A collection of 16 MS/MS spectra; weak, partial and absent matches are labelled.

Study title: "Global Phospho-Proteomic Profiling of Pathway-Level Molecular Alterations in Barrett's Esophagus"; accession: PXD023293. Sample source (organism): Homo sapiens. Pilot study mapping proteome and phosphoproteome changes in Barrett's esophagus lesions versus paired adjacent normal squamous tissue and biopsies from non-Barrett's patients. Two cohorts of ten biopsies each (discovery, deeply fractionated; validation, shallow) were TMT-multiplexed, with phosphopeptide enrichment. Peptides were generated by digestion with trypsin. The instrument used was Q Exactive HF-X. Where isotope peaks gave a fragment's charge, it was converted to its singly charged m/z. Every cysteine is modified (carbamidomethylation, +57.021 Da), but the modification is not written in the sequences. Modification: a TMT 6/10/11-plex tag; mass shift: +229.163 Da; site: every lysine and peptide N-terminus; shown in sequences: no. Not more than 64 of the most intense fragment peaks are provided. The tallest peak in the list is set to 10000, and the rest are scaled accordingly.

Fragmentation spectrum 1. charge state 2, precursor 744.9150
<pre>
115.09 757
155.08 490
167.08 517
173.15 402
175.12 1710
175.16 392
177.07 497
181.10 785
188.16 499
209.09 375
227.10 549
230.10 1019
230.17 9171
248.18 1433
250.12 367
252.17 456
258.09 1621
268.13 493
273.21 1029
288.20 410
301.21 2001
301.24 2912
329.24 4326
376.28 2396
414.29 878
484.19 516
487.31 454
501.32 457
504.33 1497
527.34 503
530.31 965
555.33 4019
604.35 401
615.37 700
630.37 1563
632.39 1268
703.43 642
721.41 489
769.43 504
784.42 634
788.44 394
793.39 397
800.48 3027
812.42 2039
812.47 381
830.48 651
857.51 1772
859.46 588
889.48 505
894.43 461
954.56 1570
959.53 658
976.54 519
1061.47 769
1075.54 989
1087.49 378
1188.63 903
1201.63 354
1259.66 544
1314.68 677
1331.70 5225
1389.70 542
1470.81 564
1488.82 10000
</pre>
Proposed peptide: ALSELSEQNLR (confident)
Monoisotopic mass: 1487.8147 Da | Bond coverage: 8 of 10 | Precursor neutral mass: 1487.815 Da
Fragment matches: 1488.82 -> parent+, 230.17 -> whole tag, 301.21 -> b1+, 175.12 -> y1+, 630.37 -> b4+, 273.21 -> a1+, 1075.54 -> y9+, 530.31 -> y4+, 1188.63 -> y10+, 414.29 -> b2+, 959.53 -> b7+, 830.48 -> b6+, 859.46 -> y7+, 501.32 -> b3+, 288.20 -> y2+, 812.47 -> b6-H2O+, 1201.63 -> b9+

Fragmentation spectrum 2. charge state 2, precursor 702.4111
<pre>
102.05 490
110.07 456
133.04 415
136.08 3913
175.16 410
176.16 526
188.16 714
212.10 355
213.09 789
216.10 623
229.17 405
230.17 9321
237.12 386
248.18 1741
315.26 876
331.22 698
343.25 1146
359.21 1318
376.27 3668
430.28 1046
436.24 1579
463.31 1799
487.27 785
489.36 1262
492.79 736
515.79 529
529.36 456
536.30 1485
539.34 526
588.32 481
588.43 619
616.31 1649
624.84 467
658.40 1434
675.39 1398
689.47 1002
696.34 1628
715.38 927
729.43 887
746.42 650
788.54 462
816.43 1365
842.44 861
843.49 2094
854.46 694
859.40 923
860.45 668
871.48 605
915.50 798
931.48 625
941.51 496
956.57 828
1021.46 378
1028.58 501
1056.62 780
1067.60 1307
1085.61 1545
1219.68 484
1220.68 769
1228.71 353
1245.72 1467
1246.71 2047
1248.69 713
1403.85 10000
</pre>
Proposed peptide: LSVEAPDSK (confident)
Monoisotopic mass: 1402.8073 Da | Bond coverage: 7 of 8 | Precursor neutral mass: 1402.808 Da
Fragment matches: 230.17 -> whole tag, 376.27 -> y1+, 463.31 -> y2+, 658.40 -> b4+, 675.39 -> y4+, 343.25 -> b1+, 430.28 -> b2+, 729.43 -> b5+, 315.26 -> a1+, 746.42 -> y5+, 941.51 -> b7+, 102.05 -> Imm-E, 529.36 -> b3+

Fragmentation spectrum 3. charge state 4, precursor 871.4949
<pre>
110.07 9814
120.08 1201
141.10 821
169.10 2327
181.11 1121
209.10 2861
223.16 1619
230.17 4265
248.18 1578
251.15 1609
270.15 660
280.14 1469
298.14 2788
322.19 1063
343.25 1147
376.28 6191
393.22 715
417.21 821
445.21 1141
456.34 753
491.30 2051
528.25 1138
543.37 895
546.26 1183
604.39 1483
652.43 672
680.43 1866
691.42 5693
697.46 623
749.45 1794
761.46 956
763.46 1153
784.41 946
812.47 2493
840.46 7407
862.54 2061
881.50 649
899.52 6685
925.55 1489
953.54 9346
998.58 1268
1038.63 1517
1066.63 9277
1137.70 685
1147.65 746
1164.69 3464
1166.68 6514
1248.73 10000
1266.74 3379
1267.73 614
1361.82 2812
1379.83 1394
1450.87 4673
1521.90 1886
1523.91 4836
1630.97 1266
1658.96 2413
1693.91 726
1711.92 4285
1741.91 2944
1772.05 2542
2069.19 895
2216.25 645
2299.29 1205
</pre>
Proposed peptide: LLSHCLLVTLAAHLPAEFTPAVHASLDK (confident)
Monoisotopic mass: 3481.9525 Da | Bond coverage: 22 of 27 | Precursor neutral mass: 3481.950 Da
Fragment matches: 1248.73 -> b9-H2O+, 110.07 -> Imm-H, 953.54 -> b6+, 1066.63 -> b7+, 840.46 -> b5+, 899.52 -> y6+, 1166.68 -> y9+, 376.28 -> y1+, 691.42 -> y4+, 1450.87 -> b11+, 1711.92 -> y14+, 230.17 -> whole tag, 1266.74 -> b9+, 209.10 -> AH internal, 1361.82 -> b10-H2O+, 298.14 -> PAE internal, 1772.05 -> b14+, 812.47 -> a5+, 1658.96 -> b13+, 169.10 -> PA internal, 491.30 -> y2+, 1521.90 -> b12+, 680.43 -> b4+, 223.16 -> HL-CO internal, 251.15 -> HL internal, 1038.63 -> a7+, 925.55 -> a6+, 604.39 -> y3+, 280.14 -> AAH internal, 1379.83 -> b10+, 998.58 -> y7+, 1630.97 -> a13+, 2299.29 -> b19-H2O+, 120.08 -> Imm-F, 546.26 -> PAEFT internal, 343.25 -> b1+, 445.21 -> PAEF internal, 181.11 -> AH-CO internal, 322.19 -> AHL internal, 761.46 -> b12++, 543.37 -> b3+, 2069.19 -> b17+, 141.10 -> PA-CO internal, 417.21 -> FTPA internal, 456.34 -> b2+, 1693.91 -> y14-H2O+, 393.22 -> LAAH internal, 652.43 -> a4+, 270.15 -> TPA internal, 881.50 -> y6-H2O+, 2216.25 -> b18+, 1267.73 -> y10+

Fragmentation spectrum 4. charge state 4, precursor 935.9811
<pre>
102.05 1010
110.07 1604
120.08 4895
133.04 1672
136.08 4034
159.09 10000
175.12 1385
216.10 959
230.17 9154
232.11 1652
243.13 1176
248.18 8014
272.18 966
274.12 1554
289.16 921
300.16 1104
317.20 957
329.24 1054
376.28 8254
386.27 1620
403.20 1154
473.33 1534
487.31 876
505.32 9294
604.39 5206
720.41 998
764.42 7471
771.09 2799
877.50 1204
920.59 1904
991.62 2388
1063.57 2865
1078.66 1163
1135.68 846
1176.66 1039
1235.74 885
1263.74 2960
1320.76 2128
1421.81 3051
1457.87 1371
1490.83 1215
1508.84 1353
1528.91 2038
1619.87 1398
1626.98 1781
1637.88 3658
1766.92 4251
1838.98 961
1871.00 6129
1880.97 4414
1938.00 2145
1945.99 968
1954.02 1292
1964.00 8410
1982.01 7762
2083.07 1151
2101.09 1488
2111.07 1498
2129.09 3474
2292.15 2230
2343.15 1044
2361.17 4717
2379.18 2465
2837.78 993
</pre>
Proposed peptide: RPLNPLASGQGTSEENTFYSWLEGLCVEK (confident)
Monoisotopic mass: 3739.8922 Da | Bond coverage: 23 of 28 | Precursor neutral mass: 3739.895 Da
Fragment matches: 159.09 -> Imm-W, 505.32 -> y2+, 230.17 -> whole tag, 1964.00 -> b17-H2O+, 376.28 -> y1+, 1982.01 -> b17+, 764.42 -> y4+, 604.39 -> y3+, 120.08 -> Imm-F, 2361.17 -> b20-H2O+, 1880.97 -> b16+, 1766.92 -> b15+, 136.08 -> Imm-Y, 1637.88 -> b14+, 2129.09 -> b18+, 1421.81 -> b12+, 1263.74 -> b10+, 1063.57 -> y7+, 2379.18 -> b20+, 991.62 -> b7+, 2292.15 -> b19+, 1320.76 -> b11+, 920.59 -> b6+, 133.04 -> Imm-C(cam), 386.27 -> b1+, 274.12 -> SW internal, 2111.07 -> b18-H2O+, 2101.09 -> a18+, 1619.87 -> b14-H2O+, 1508.84 -> b13+, 1954.02 -> a17+, 1490.83 -> b13-H2O+, 877.50 -> y5+, 243.13 -> LE internal, 1078.66 -> b8+, 300.16 -> LEG internal, 1176.66 -> y8+, 102.05 -> Imm-E, 216.10 -> NT internal, 1235.74 -> a10+, 487.31 -> y2-H2O+, 1135.68 -> b9+

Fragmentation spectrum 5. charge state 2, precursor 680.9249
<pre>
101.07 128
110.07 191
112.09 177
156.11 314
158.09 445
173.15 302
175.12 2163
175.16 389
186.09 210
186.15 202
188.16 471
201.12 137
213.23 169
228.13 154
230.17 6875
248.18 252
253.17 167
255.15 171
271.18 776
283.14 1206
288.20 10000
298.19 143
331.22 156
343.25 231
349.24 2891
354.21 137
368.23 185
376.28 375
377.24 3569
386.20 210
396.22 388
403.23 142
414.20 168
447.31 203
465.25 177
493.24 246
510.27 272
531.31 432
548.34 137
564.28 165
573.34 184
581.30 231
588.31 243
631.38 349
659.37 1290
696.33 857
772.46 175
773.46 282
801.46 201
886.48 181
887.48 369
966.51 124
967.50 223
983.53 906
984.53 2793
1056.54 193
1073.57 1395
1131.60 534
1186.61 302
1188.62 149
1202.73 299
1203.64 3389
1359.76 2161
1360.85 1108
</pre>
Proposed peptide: TLEVEIAK (leaning)
Precursor neutral mass: 1359.835 Da
Fragment matches: 230.17 -> whole tag, 1360.85 -> parent+, 376.28 -> y1+, 773.46 -> a5+, 447.31 -> y2+, 801.46 -> b5+, 573.34 -> b3+, 331.22 -> b1+

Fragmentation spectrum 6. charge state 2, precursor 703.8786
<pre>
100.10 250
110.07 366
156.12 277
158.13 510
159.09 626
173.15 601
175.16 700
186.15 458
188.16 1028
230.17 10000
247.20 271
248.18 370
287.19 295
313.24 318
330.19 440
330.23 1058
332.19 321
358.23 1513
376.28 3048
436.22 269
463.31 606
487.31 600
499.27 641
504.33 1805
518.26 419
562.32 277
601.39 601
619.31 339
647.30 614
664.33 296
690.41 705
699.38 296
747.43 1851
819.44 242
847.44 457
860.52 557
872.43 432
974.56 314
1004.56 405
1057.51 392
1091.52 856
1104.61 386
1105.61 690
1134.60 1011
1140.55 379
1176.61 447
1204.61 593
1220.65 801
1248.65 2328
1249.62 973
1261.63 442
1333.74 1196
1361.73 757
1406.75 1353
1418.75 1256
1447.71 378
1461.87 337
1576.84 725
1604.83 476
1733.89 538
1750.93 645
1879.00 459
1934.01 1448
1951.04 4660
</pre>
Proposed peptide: GPDFCPQK (fairly confident)
Monoisotopic mass: 1405.7430 Da | Bond coverage: 5 of 7 | Precursor neutral mass: 1405.743 Da
Fragment matches: 230.17 -> whole tag, 376.28 -> y1+, 504.33 -> y2+, 1406.75 -> parent+, 499.27 -> b3+, 601.39 -> y3+, 487.31 -> y2-NH3+, 287.19 -> b1+

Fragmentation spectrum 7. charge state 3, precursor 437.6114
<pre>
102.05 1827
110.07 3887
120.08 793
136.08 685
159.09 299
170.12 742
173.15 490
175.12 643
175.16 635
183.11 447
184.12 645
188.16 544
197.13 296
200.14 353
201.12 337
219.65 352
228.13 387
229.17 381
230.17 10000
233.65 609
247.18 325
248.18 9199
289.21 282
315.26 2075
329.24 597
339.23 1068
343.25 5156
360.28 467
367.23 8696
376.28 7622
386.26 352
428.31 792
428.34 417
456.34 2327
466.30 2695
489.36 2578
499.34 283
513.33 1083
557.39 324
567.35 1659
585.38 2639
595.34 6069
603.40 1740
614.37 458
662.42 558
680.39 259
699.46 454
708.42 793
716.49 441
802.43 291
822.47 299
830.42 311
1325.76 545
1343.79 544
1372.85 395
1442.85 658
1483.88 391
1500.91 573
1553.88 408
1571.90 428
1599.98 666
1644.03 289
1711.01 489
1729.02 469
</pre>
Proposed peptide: HVELNLK (confident)
Monoisotopic mass: 1309.8124 Da | Bond coverage: 6 of 6 | Precursor neutral mass: 1309.812 Da
Fragment matches: 230.17 -> whole tag, 367.23 -> b1+, 376.28 -> y1+, 595.34 -> b3+, 110.07 -> Imm-H, 466.30 -> b2+, 489.36 -> y2+, 102.05 -> Imm-E, 603.40 -> y3+, 567.35 -> a3+, 339.23 -> a1+, 708.42 -> b4+, 184.12 -> b1++, 233.65 -> b2++, 699.46 -> y4-NH3+, 716.49 -> y4+, 228.13 -> LN internal, 200.14 -> LN-CO internal, 822.47 -> b5+

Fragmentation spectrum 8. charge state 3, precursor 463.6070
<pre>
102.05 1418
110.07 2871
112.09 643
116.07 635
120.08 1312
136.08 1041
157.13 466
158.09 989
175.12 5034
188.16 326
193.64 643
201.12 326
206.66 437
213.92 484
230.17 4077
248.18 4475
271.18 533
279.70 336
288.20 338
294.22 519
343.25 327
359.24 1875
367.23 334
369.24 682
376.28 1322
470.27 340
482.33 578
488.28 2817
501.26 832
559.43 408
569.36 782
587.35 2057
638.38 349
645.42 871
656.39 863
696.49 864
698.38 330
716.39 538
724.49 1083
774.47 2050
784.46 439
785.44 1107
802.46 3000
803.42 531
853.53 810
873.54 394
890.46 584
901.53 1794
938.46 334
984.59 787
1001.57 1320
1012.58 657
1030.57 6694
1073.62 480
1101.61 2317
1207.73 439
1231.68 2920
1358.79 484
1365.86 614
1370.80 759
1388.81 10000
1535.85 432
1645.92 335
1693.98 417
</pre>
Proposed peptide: RLSSEVEALR (confident)
Monoisotopic mass: 1387.7986 Da | Bond coverage: 9 of 9 | Precursor neutral mass: 1387.799 Da
Fragment matches: 1388.81 -> parent+, 1030.57 -> b7+, 175.12 -> y1+, 230.17 -> whole tag, 802.46 -> b5+, 488.28 -> y4+, 1101.61 -> b8+, 587.35 -> y5+, 774.47 -> a5+, 359.24 -> y3+, 901.53 -> b6+, 102.05 -> Imm-E, 785.44 -> b5-NH3+, 158.09 -> y1-NH3+, 656.39 -> b4-NH3+, 569.36 -> b3-NH3+, 112.09 -> Imm-R-NH3, 193.64 -> b1++, 890.46 -> y8+, 482.33 -> b2-NH3+, 716.39 -> y6+, 271.18 -> y2-NH3+, 803.42 -> y7+, 1073.62 -> a8+, 784.46 -> b5-H2O+, 873.54 -> a6+, 470.27 -> y4-H2O+, 288.20 -> y2+, 698.38 -> y6-H2O+, 201.12 -> LS internal

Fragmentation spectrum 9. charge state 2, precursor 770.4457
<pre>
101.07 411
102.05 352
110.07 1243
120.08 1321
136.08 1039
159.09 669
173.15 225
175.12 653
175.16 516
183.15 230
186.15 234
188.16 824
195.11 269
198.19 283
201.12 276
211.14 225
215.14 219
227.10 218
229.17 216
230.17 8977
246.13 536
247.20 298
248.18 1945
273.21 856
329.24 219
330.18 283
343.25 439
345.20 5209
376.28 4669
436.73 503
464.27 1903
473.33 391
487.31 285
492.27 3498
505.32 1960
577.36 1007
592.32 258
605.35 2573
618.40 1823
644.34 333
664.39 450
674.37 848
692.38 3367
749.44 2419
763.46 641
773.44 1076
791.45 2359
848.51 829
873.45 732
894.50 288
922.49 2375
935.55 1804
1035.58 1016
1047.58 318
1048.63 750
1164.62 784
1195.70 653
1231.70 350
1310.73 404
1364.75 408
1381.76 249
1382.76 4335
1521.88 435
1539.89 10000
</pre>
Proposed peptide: DFLSVMLEK (confident)
Monoisotopic mass: 1538.8784 Da | Bond coverage: 8 of 8 | Precursor neutral mass: 1538.877 Da
Fragment matches: 1539.89 -> parent+, 230.17 -> whole tag, 345.20 -> b1+, 376.28 -> y1+, 492.27 -> b2+, 692.38 -> b4+, 605.35 -> b3+, 749.44 -> y4+, 922.49 -> b6+, 791.45 -> b5+, 505.32 -> y2+, 464.27 -> a2+, 618.40 -> y3+, 935.55 -> y6+, 120.08 -> Imm-F, 773.44 -> b5-H2O+, 1035.58 -> b7+, 577.36 -> a3+, 674.37 -> b4-H2O+, 848.51 -> y5+, 1164.62 -> b8+, 1048.63 -> y7+, 1195.70 -> y8+, 763.46 -> a5+, 664.39 -> a4+, 102.05 -> Imm-E, 894.50 -> a6+, 487.31 -> y2-H2O+, 201.12 -> LS internal

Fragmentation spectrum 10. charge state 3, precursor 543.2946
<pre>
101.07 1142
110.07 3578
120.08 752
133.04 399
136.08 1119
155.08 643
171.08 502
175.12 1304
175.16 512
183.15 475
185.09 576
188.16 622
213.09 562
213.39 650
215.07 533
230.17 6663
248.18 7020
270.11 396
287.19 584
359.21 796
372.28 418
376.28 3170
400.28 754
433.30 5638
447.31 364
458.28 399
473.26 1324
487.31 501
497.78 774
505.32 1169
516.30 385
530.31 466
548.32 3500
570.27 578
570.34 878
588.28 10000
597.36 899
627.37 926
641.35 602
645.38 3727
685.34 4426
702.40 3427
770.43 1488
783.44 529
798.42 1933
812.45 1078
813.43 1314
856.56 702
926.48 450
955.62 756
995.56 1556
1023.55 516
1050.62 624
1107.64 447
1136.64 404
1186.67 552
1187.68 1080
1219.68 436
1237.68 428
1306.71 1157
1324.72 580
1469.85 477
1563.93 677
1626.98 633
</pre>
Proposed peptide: ENDPIQGPDGK (confident)
Monoisotopic mass: 1626.8619 Da | Bond coverage: 10 of 10 | Precursor neutral mass: 1626.862 Da
Fragment matches: 588.28 -> b3+, 230.17 -> whole tag, 433.30 -> y2+, 685.34 -> b4+, 645.38 -> y4+, 548.32 -> y3+, 702.40 -> y5+, 376.28 -> y1+, 798.42 -> b5+, 770.43 -> a5+, 473.26 -> b2+, 813.43 -> y6-NH3+, 101.07 -> Imm-Q, 812.45 -> y6-H2O+, 627.37 -> y4-H2O+, 359.21 -> b1+, 155.08 -> GP internal, 570.27 -> b3-H2O+, 185.09 -> DP-CO internal, 213.09 -> DP internal, 530.31 -> y3-H2O+, 926.48 -> b6+, 270.11 -> GPD internal

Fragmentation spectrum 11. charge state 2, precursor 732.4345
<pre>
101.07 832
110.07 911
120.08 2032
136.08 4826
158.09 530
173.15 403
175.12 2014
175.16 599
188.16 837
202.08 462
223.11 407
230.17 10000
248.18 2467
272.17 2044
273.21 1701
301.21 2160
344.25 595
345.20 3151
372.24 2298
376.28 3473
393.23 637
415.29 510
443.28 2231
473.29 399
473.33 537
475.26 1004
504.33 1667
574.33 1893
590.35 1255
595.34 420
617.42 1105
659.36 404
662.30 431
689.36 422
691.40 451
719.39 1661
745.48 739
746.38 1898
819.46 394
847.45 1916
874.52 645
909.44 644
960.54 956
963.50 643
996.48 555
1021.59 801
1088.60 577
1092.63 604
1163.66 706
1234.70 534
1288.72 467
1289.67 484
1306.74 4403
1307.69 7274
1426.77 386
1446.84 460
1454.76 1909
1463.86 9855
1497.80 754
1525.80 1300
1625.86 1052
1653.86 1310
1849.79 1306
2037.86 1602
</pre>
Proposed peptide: AAAFEQLQK (confident)
Monoisotopic mass: 1462.8550 Da | Bond coverage: 8 of 8 | Precursor neutral mass: 1462.854 Da
Fragment matches: 230.17 -> whole tag, 1463.86 -> parent+, 376.28 -> y1+, 372.24 -> b2+, 443.28 -> b3+, 301.21 -> b1+, 120.08 -> Imm-F, 847.45 -> b6+, 273.21 -> a1+, 504.33 -> y2+, 719.39 -> b5+, 590.35 -> b4+, 617.42 -> y3+, 960.54 -> b7+, 101.07 -> Imm-Q, 1021.59 -> y6+, 745.48 -> y4+, 1163.66 -> y8+, 874.52 -> y5+, 1092.63 -> y7+, 344.25 -> a2+, 1088.60 -> b8+, 415.29 -> a3+, 691.40 -> a5+, 819.46 -> a6+

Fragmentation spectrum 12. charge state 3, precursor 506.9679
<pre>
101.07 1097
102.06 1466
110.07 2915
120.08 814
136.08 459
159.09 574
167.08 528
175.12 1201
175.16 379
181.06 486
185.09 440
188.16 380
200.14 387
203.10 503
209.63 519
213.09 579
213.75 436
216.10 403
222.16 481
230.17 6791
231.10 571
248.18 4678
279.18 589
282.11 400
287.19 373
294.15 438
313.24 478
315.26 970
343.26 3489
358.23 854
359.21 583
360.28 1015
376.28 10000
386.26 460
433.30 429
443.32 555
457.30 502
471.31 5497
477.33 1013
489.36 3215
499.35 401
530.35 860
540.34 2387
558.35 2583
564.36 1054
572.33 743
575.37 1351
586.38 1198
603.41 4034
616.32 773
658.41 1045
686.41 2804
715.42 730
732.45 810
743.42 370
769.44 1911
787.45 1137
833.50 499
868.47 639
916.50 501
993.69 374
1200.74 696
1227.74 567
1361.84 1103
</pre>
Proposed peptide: LQSQTENLK (confident)
Monoisotopic mass: 1517.8819 Da | Bond coverage: 8 of 8 | Precursor neutral mass: 1517.882 Da
Fragment matches: 376.28 -> y1+, 230.17 -> whole tag, 471.31 -> b2+, 603.41 -> y3+, 343.26 -> b1+, 489.36 -> y2+, 686.41 -> b4+, 558.35 -> b3+, 540.34 -> b3-H2O+, 769.44 -> b5-H2O+, 102.06 -> Imm-E, 586.38 -> y3-NH3+, 787.45 -> b5+, 101.07 -> Imm-Q, 658.41 -> a4+, 315.26 -> a1+, 530.35 -> a3+, 732.45 -> y4+, 715.42 -> y4-NH3+, 213.09 -> TE-H2O internal, 231.10 -> TE internal, 443.32 -> a2+, 203.10 -> TE-CO internal, 916.50 -> b6+, 833.50 -> y5+, 216.10 -> QS internal

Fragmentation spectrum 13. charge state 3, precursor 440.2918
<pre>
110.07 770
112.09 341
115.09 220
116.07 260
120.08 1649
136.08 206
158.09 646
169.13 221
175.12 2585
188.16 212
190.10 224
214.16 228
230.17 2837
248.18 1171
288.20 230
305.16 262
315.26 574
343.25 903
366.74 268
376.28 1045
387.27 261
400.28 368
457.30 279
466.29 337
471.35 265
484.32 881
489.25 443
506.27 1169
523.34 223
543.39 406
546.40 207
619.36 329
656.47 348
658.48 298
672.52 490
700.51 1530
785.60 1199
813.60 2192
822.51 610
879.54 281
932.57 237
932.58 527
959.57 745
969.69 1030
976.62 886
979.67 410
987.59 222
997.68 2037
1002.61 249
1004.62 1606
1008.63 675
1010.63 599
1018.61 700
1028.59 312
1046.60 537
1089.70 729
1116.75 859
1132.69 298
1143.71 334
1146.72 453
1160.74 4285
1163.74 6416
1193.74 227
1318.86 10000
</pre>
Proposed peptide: IKLPSFR (confident)
Monoisotopic mass: 1317.8538 Da | Bond coverage: 5 of 6 | Precursor neutral mass: 1317.854 Da
Fragment matches: 1318.86 -> parent+, 230.17 -> whole tag, 175.12 -> y1+, 813.60 -> b3+, 997.68 -> b5+, 120.08 -> Imm-F, 700.51 -> b2+, 785.60 -> a3+, 506.27 -> y4+, 969.69 -> a5+, 343.25 -> b1+, 976.62 -> y6+, 158.09 -> y1-NH3+, 315.26 -> a1+, 672.52 -> a2+, 489.25 -> y4-NH3+, 979.67 -> b5-H2O+, 112.09 -> Imm-R-NH3, 619.36 -> y5+, 305.16 -> y2-NH3+

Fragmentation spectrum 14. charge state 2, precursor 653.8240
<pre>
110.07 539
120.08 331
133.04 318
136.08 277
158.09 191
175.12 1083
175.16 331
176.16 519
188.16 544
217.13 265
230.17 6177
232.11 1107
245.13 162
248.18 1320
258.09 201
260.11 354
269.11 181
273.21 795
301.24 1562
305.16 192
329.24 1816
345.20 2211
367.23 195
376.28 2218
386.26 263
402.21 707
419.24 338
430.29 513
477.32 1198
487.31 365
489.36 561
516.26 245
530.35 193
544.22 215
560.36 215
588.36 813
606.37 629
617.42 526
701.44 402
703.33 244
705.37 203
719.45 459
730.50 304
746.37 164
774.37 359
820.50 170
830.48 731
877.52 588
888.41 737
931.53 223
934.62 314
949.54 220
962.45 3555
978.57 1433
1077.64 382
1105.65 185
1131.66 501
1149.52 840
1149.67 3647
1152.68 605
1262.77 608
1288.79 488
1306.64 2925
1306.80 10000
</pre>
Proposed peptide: DPCTANPFR (confident)
Monoisotopic mass: 1305.6339 Da | Bond coverage: 6 of 8 | Precursor neutral mass: 1305.633 Da
Fragment matches: 230.17 -> whole tag, 962.45 -> y8+, 1306.64 -> parent+, 345.20 -> b1+, 175.12 -> y1+, 888.41 -> b6+, 402.21 -> y3-NH3+, 774.37 -> b5+, 419.24 -> y3+, 120.08 -> Imm-F, 133.04 -> Imm-C(cam), 516.26 -> y4-NH3+, 703.33 -> b4+, 705.37 -> y6+, 305.16 -> y2-NH3+, 158.09 -> y1-NH3+, 746.37 -> a5+

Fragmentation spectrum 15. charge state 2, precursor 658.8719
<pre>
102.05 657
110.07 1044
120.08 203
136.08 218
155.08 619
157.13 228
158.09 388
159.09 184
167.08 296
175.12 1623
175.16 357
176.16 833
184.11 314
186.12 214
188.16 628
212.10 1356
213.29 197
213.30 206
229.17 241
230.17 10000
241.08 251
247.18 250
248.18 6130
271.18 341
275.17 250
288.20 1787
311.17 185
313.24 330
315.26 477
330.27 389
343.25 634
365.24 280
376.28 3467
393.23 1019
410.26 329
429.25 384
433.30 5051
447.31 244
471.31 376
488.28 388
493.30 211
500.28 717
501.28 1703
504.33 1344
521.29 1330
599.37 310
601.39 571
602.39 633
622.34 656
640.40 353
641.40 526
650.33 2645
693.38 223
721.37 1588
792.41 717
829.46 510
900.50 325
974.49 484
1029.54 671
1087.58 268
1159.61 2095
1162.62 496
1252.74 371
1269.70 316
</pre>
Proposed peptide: LQQTEAELR (fairly confident)
Monoisotopic mass: 1315.7299 Da | Bond coverage: 7 of 8 | Precursor neutral mass: 1315.729 Da
Fragment matches: 230.17 -> whole tag, 288.20 -> y2+, 175.12 -> y1+, 1029.54 -> b7+, 102.05 -> Imm-E, 343.25 -> b1+, 829.46 -> b5+, 974.49 -> y8+, 315.26 -> a1+, 158.09 -> y1-NH3+, 488.28 -> y4+, 471.31 -> b2+, 271.18 -> y2-NH3+, 900.50 -> b6+, 599.37 -> b3+

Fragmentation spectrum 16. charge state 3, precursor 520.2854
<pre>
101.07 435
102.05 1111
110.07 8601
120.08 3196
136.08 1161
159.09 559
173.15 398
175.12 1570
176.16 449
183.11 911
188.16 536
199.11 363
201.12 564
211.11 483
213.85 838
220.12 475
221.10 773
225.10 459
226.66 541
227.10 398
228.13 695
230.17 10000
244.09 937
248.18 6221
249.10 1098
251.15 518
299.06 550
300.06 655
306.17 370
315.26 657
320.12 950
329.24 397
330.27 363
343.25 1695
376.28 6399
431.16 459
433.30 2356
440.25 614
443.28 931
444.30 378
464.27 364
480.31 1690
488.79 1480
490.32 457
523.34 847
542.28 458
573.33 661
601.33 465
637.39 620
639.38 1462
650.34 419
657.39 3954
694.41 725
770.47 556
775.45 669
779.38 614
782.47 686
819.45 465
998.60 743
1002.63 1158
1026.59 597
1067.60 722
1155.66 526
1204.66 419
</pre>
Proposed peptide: HIDVTNCNK (fairly confident)
Monoisotopic mass: 1557.8339 Da | Bond coverage: 4 of 8 | Precursor neutral mass: 1557.834 Da
Fragment matches: 230.17 -> whole tag, 110.07 -> Imm-H, 376.28 -> y1+, 480.31 -> b2+, 694.41 -> b4+, 490.32 -> y2+